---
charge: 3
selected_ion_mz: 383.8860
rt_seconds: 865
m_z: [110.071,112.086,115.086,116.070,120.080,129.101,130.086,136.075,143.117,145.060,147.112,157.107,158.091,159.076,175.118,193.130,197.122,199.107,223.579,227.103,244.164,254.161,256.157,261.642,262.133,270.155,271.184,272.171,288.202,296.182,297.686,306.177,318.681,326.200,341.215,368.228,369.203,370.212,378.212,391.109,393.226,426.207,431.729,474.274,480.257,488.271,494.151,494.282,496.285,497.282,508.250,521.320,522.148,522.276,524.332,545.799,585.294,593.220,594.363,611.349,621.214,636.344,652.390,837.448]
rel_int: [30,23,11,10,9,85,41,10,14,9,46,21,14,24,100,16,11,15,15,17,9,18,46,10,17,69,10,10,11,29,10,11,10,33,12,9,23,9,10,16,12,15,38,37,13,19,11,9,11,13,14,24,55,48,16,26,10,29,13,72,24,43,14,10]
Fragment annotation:
175.118  y1+ +R
288.202  y2+ +L
193.130  y3++ +P
611.349  y5+ +PE
306.177  y5++
837.448  y7+ +PE
157.107  b2++ +RR
270.155  b4++ +PE
318.681  b5++ +P
431.729  b7++ +EP
488.271  b8++ +L
158.091  y1-NH3+
368.228  y3-NH3+
496.285  y4-H2O+
296.182  b2-NH3+
197.122  b3-NH3++
522.276  b4-NH3+
261.642  b4-NH3++
378.212  precursor-NH3+++
480.257  int RPEP
112.086  R-NH3 immonium
Rank 1: RRPEPEPLR
Conf.: high, 99%
Modified residues: none | Monoisotopic mass: 1148.6414 Da | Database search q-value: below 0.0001 | Protein: PHD finger protein 1 (PHF1, O43189) | Location: 369-377 | Taxon: Homo sapiens | Order taken from the database: P3-E4

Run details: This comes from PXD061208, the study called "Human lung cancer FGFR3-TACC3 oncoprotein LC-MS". Organism of origin: Homo sapiens. Conditions of this sample: strain: A549; material: cell lysate immunoprecipitate; extract: anti-FLAG immunoprecipitation. The proteins were cleaved with trypsin. Recorded with HCD fragmentation (instrument: Orbitrap Exploris 480).